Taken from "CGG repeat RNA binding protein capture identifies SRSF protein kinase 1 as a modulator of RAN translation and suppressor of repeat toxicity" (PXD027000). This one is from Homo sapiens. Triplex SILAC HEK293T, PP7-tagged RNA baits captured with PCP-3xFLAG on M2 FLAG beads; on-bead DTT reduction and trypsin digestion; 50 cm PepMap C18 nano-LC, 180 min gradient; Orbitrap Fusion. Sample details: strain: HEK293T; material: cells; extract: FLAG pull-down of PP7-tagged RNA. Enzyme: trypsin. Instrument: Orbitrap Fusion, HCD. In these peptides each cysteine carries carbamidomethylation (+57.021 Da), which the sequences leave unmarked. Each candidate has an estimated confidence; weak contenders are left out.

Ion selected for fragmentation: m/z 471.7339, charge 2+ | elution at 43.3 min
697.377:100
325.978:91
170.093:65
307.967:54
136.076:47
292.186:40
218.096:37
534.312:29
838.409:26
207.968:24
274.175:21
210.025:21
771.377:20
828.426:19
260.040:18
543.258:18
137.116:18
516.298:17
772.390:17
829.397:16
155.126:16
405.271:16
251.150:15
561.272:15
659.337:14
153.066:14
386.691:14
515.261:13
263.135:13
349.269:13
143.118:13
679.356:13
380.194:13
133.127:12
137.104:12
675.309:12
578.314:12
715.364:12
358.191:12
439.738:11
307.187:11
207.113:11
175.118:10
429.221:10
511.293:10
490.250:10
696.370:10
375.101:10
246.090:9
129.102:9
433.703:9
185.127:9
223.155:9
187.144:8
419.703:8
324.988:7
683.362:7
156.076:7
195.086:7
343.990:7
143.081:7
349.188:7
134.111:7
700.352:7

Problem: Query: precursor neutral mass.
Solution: Neutral mass: 941.453 Da; formula: (m/z − 1.00728) × 2.

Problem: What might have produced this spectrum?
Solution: NMYELHK[Label:13C(6)15N(2)]
Chance of being right: 99%

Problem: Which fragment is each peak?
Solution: {"y1": 155.126, "y2": 292.186, "y3": 405.271, "y4": 534.312, "y5": 697.377, "y5++": 349.188, "y6": 828.426, "b2": 246.090, "y1-H2O": 137.116, "y2-H2O": 274.175, "y4-H2O": 516.298, "y5-H2O": 679.356, "a2": 218.096, "internal ELH": 380.194, "internal YELH": 543.258, "imm Y": 136.076}

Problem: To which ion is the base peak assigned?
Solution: The ion observed at m/z 697.377 is y5. It represents the last 5 residues (YELHK), charge 1+.

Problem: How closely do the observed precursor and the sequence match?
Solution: By calculation the m/z is 471.7333, which means an error of +1.3 ppm.

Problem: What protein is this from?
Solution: Eukaryotic translation initiation factor 3 subunit F (EIF3F, O00303), residues 155 to 161.

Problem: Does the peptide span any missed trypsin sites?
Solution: Missed cleavages: none.